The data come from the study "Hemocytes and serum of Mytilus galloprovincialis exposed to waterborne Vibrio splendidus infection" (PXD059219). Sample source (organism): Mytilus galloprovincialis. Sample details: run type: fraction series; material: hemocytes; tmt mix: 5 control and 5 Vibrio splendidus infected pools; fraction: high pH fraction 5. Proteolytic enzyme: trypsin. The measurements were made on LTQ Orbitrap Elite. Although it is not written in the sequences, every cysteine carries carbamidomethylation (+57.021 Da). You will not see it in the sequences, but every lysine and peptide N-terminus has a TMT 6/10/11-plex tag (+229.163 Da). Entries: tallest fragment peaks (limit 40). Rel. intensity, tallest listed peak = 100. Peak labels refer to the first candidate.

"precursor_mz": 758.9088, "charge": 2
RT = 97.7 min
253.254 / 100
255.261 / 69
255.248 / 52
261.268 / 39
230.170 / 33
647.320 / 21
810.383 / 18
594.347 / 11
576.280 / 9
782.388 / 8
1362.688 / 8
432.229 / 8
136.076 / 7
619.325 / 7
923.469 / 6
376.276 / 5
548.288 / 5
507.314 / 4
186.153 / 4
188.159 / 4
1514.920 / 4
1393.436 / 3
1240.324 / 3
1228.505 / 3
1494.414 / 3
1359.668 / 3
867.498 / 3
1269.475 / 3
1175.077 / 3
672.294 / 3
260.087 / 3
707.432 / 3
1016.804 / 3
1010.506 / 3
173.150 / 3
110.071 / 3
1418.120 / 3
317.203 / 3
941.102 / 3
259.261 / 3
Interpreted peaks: 376.276 [y1] | 507.314 [y2] | 594.347 [y3] | 707.432 [y4] | 317.203 [b1] | 432.229 [b2] | 576.280 [b4] | 647.320 [b5] | 810.383 [b6] | 923.469 [b7] | 1010.506 [b8] | 548.288 [a4] | 619.325 [a5] | 782.388 [a6] | 260.087 [internal-DGS] | 136.076 [imm. Y] | 230.170 [whole tag]
Best hit: SDGSAYISMK
Confidence: firm
Elemental formula: C60[13C]8H111N13[15N]2O21S | Precursor error: +1.4 ppm | Bond coverage: 8 of 9 | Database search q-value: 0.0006 | Measured neutral mass: 1515.803 Da | Order not shown by the fragments: G3-S4